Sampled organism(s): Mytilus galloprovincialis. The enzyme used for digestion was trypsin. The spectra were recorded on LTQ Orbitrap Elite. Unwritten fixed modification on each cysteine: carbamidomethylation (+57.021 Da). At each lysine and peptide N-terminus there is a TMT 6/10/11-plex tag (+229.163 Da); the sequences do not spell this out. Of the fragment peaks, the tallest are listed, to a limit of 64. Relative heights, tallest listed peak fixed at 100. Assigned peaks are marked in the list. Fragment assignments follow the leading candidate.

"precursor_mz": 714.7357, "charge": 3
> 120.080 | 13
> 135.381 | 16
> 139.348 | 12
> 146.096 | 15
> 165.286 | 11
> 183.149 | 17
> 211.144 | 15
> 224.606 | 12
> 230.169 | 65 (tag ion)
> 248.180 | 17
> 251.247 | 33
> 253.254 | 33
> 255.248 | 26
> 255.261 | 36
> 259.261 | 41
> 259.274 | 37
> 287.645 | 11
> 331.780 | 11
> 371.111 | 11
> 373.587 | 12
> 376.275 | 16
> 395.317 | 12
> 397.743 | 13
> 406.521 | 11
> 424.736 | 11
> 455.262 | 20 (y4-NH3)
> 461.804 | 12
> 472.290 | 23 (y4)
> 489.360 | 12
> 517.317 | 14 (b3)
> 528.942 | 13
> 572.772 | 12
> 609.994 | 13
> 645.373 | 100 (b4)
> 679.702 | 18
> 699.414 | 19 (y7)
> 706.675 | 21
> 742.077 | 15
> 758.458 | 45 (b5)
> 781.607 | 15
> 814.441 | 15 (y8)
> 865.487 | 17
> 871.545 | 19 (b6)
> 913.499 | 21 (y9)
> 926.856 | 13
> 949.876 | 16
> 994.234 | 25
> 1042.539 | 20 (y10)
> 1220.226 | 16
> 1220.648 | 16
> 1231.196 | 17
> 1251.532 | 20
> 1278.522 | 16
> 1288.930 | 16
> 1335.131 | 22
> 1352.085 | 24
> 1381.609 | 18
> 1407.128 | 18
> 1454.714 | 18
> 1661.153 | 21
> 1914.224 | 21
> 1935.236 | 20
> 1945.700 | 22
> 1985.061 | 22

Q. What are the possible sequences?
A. SLSQLIQTEVDGGIPLSR
Probability correct: 99%

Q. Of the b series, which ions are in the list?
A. b3, b4, b5 and b6.

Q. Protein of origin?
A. palmitoyl-protein hydrolase (MGAL_10B030128, A0A8B6FXZ9), residues 96 to 113.